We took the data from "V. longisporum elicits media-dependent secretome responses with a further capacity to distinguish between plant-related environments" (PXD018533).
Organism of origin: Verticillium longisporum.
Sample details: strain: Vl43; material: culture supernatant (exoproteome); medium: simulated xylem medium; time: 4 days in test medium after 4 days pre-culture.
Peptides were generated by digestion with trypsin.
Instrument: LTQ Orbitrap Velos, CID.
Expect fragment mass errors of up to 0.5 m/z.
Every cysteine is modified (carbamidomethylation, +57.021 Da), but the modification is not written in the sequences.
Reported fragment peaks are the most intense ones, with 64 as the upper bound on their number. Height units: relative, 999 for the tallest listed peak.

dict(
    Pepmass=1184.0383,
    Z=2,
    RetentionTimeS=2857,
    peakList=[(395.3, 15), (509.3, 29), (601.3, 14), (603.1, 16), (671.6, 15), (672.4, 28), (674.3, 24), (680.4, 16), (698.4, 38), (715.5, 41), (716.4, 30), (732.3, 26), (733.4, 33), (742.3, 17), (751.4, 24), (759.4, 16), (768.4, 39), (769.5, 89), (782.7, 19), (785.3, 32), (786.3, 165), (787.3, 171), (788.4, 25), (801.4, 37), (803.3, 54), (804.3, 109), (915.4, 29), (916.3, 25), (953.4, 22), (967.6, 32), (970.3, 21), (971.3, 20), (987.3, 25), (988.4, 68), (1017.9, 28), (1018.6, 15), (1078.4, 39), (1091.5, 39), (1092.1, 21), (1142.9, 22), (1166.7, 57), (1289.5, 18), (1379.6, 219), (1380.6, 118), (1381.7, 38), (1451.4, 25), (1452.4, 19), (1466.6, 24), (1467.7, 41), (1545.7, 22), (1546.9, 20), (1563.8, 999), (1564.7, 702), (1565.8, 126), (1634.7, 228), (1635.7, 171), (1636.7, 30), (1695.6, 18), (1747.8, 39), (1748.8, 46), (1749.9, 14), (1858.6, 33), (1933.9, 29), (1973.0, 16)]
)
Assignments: 395.3: y3, 509.3: y4, 672.4: y5, 801.4: y6, 915.4: y7, 1078.4: y8, 1379.6: y11, 1466.6: y12, 1563.8: y13, 1634.7: y14, 1747.8: y15, 1933.9: y17, 967.6: y17++, 1017.9: y18++, 1091.5: y19++, 733.4: b7, 804.3: b8, 988.4: b10, 1289.5: b13, 1973.0: b18, 1545.7: y13-H2O, 715.5: b7-H2O, 786.3: b8-H2O, 787.3: b8-NH3, 970.3: b10-H2O, 788.4: b8-NH3 13C, 1380.6: y11 13C, 1564.7: y13 13C, 1635.7: y14 13C, 1748.8: y15 13C
Top hit: NAFTGQ[+0.9840]LAPSPGFYNEYNYGR
Match confidence: very likely, 90%
PTMs: deamidation on Q6
Chemical formula: C108H147N27O34
Precursor mass error: +0.7 ppm
Share of listed intensity explained: 77%
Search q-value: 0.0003
Measured neutral mass: 2366.062 Da
Order not fixed by the main ion series: N1-A2, G5-Q6, P11-F13, Y19-R21